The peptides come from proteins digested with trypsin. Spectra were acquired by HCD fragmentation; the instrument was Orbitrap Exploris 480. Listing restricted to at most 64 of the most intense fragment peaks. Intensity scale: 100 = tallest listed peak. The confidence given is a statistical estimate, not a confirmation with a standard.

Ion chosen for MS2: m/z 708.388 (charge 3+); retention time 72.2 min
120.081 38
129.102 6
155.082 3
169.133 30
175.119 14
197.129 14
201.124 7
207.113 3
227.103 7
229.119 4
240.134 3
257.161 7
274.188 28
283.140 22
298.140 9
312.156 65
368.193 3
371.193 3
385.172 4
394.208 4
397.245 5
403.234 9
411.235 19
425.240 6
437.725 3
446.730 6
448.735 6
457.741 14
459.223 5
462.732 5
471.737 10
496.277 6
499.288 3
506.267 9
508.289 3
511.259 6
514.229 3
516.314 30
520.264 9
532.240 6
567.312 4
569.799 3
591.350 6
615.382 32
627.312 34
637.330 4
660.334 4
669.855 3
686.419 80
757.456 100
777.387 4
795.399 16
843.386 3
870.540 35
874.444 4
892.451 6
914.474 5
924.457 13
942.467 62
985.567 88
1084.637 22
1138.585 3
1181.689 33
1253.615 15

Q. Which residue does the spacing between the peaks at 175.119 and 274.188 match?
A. The distance between the peaks is 99.069, which fits the residue mass of valine (V), 99.068.

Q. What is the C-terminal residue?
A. Arginine (R).

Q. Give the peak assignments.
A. {"175.119": "y1 +R", "274.188": "y2 +V", "403.234": "y3 +E", "516.314": "y4 +L", "615.382": "y5 +V", "686.419": "y6 +A", "757.456": "y7 +A", "870.540": "y8 +I", "985.567": "y9 +D", "1084.637": "y10 +V", "1181.689": "y11 +P", "591.350": "y11(2+)", "155.082": "b2 +PG", "283.140": "b3 +Q", "411.235": "b4 +K", "508.289": "b5 +P", "637.330": "b6 +E", "795.399": "b8 +AS", "942.467": "b9 +F", "471.737": "b9(2+)", "520.264": "b10(2+) +P", "1138.585": "b11 +V", "569.799": "b11(2+)", "1253.615": "b12 +D", "627.312": "b12(2+)", "257.161": "y2-NH3", "499.288": "y4-NH3", "394.208": "b4-NH3", "777.387": "b8-H2O", "924.457": "b9-H2O", "462.732": "b9-H2O(2+)", "511.259": "b10-H2O(2+)", "914.474": "a9", "169.133": "internal PV-CO", "197.129": "internal PV", "201.124": "internal DI-CO", "227.103": "internal PE", "229.119": "internal DI", "298.140": "internal PEA", "312.156": "internal PVD", "371.193": "internal DIAA", "385.172": "internal PEAS", "425.240": "internal PVDI", "459.223": "internal FPVD", "496.277": "internal PVDIA", "532.240": "internal PEASF", "567.312": "internal PVDIAA", "120.081": "imm F"}

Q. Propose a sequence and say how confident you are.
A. PGQKPEASFPVDIAAVLEVR (confidence 99%)

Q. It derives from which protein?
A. Desulfoferrodoxin (GQ588_04810, A0A857DIH4), residues 95 to 114.

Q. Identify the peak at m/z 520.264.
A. m/z 520.264: b10(2+), the first 10 residues (PGQKPEASFP), charge 2+.

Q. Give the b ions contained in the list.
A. b2, b3, b4, b5, b6, b8, b9, b10, b11 and b12.

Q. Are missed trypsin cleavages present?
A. None were missed.